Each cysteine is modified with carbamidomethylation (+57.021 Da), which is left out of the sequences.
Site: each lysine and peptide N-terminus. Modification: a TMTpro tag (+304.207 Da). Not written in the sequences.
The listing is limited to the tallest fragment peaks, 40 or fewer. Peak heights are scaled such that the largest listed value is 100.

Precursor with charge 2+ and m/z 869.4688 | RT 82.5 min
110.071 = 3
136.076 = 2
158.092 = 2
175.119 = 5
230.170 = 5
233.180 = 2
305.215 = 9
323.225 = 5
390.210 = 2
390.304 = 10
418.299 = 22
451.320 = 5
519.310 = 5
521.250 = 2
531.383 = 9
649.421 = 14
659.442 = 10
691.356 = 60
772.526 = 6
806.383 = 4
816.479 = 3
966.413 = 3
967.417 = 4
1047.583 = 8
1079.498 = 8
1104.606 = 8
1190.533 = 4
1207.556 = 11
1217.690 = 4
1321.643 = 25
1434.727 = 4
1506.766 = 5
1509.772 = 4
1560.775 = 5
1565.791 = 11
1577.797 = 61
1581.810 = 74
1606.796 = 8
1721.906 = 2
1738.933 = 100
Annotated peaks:
- 691.36: y7
- 418.30: b1
- 1207.56: y11
- 390.30: a1
- 659.44: b3
- 531.38: b2
- 305.22: whole tag
- 1047.58: b6
- 1104.61: b7
- 1079.50: y10
- 772.53: b4
- 175.12: y1
- 1190.53: y11-17
- 1217.69: b8
- 806.38: y8
- 966.41: y9
- 521.25: y5
- 390.21: y4
- 158.09: y1-17
Candidate: IIQLCDGIMASGR (very high)
Modified residues: only the fixed ones | Formula: C67[13C]7H129N19[15N]2O22S2 | Intensity explained: 35% | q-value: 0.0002 | Source protein: Huntingtin (Htt, P51111) | Location: 1491-1503 | Residues whose order the peaks leave open: A10-G12

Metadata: Organism: Rattus norvegicus. Experimental condition: material: hippocampus; time: young adult (8 weeks old at start); tmt mix: ethanol gavage and water gavage rats; fraction: 12. Enzyme: trypsin. Spectrometer: Q Exactive HF.